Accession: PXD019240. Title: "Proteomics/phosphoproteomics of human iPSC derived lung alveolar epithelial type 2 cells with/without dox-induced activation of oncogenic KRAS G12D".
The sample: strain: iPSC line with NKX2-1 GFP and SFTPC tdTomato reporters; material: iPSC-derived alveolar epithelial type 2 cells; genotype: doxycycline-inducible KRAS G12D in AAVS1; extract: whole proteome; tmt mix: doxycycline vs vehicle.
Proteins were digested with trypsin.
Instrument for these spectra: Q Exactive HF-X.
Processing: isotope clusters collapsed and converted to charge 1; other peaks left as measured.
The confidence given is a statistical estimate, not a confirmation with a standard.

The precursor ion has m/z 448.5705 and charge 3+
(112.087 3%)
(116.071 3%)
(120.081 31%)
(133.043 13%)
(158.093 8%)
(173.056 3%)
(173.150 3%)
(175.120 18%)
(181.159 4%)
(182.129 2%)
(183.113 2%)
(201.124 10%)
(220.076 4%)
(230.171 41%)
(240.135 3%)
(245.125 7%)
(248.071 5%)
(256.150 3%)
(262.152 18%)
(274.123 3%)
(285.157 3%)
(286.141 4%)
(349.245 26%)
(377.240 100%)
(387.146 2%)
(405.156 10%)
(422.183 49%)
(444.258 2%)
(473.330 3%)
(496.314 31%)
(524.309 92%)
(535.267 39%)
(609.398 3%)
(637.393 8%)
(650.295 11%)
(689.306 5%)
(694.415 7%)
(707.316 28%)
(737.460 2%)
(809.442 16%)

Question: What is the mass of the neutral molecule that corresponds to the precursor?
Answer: Subtract 1.00728 from the m/z and multiply the result by 3: 1342.690 Da.

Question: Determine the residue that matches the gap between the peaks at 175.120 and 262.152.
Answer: gap=87.032; residue=serine (S); residue mass=87.032

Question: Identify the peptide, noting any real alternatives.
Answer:
1. [TMT6plex]-FFLGDLC[Carbamidomethyl]SR - confident, 99%

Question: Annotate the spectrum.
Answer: 175.120 is y1+; 262.152 is y2+; 422.183 is y3+; 535.267 is y4+; 650.295 is y5+; 707.316 is y6+; 377.240 is b1+; 524.309 is b2+; 637.393 is b3+; 694.415 is b4+; 809.442 is b5+; 158.093 is y1-NH3+; 245.125 is y2-NH3+; 405.156 is y3-NH3+; 689.306 is y6-H2O+; 349.245 is a1+; 496.314 is a2+; 609.398 is a3+; 173.056 is int(GD); 220.076 is int(C[Carbamidomethyl]S-CO); 248.071 is int(C[Carbamidomethyl]S); 274.123 is int(LC[Carbamidomethyl]); 286.141 is int(LGD); 112.087 is imm(R-NH3); 120.081 is imm(F); 133.043 is imm(C(cam)); 230.171 is intact tag

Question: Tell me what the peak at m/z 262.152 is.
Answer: m/z 262.152 is due to y2+, that is, the last 2 residues (SR), charge 1+.

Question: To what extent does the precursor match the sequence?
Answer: Theory gives m/z 448.5708; the error is then -0.7 ppm.